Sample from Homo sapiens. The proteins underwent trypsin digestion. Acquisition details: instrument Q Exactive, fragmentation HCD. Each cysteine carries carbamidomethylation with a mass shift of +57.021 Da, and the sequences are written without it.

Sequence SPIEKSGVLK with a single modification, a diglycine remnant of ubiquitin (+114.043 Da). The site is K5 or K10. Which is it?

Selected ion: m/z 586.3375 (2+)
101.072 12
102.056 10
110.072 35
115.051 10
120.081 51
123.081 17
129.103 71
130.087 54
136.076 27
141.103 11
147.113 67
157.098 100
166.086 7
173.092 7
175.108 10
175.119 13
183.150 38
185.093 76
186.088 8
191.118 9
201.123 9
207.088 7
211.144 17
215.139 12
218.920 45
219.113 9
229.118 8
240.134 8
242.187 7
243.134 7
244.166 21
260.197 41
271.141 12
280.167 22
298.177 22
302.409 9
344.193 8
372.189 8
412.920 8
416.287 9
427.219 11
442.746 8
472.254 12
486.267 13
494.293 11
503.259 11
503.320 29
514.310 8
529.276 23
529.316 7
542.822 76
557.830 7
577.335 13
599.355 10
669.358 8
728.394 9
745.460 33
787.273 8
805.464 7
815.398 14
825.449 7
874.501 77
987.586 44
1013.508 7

y1 at 147.113, y2 at 260.197 and y5 at 503.320 can be explained by K5 but not by K10. K5 carries the modification: SPIEK(+114.04)SGVLK.

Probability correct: 99%
Peak annotations:
102.056 → Imm-E
129.103 → y1-18
130.087 → y1-17
147.113 → y1
157.098 → a2
183.150 → internal PI-28
185.093 → b2
211.144 → internal PI
215.139 → internal IE-28
242.187 → y2-18
243.134 → internal IE
260.197 → y2
280.167 → b3-18
298.177 → b3
344.193 → internal EK(+114.04)-28
372.189 → internal EK(+114.04)
416.287 → y4
427.219 → b4
486.267 → internal K(+114.04)SGV
494.293 → y8^2
503.320 → y5
542.822 → y9^2
577.335 → p-18^2
669.358 → b5
745.460 → y6
874.501 → y7
987.586 → y8